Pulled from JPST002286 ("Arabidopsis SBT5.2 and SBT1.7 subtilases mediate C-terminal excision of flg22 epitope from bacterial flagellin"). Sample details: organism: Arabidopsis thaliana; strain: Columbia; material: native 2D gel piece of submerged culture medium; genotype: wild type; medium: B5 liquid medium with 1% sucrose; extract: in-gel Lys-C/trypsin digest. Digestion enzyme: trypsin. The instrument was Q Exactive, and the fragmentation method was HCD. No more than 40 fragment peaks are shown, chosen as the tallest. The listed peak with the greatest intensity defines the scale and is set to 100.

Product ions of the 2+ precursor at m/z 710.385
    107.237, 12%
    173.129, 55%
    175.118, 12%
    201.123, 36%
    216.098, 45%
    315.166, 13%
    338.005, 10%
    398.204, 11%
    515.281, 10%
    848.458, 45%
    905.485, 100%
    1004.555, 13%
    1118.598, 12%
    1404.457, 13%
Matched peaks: 175.118 y1, 848.458 y7, 905.485 y8, 1004.555 y9, 1118.598 y10, 201.123 b2, 515.281 b5, 398.204 b4-H2O, 173.129 a2, 216.098 int TN, 315.166 int VTN
Assignment: TVTNVGPLNSVYR
P(correct): 99%
PTMs: none
Calculated monoisotopic mass: 1418.7518 Da
Explained intensity: 91%
Observed mass: 1418.755 Da